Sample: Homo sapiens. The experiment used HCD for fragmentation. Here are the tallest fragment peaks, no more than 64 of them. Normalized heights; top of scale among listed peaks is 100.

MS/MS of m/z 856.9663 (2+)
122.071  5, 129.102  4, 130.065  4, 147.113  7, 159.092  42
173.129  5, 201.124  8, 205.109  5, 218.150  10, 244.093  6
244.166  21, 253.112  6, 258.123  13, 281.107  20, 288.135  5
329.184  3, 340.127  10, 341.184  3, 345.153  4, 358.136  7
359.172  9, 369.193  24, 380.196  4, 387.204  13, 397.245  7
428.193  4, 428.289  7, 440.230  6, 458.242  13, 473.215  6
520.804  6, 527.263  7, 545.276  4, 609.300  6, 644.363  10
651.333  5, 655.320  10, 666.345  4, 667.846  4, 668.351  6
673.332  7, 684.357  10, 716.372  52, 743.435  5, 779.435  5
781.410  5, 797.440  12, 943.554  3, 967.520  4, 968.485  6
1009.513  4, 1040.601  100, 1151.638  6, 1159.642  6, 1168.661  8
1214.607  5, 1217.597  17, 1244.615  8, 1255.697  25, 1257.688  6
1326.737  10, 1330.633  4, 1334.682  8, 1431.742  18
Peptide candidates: {"VTWASQPSLVSEALPK": 0.99}
Mods: none
Calculated mass: 1711.9145 Da
Error: +2.1 ppm
Share of listed intensity explained: 58%
Bond coverage: 11 of 15
Order not shown by the fragments: V1-T2, S8-L9, S11-E12, A13-L14
Explained peaks:
- 129.102: y1-H2O
- 147.113: y1
- 159.092: imm(W)
- 173.129: a2
- 201.124: b2
- 244.166: y2
- 258.123: int. WA
- 288.135: int. TW
- 359.172: int. TWA
- 369.193: b3-H2O
- 387.204: b3
- 397.245: int. PSLV
- 428.289: y4
- 440.230: b4-H2O
- 458.242: b4
- 473.215: int. WASQ
- 520.804: y10 2+
- 527.263: b5-H2O
- 545.276: b5
- 644.363: y6
- 655.320: b6-H2O
- 673.332: b6
- 743.435: y7
- 943.554: y9
- 1040.601: y10
- 1151.638: y11-NH3
- 1168.661: y11
- 1255.697: y12
- 1326.737: y13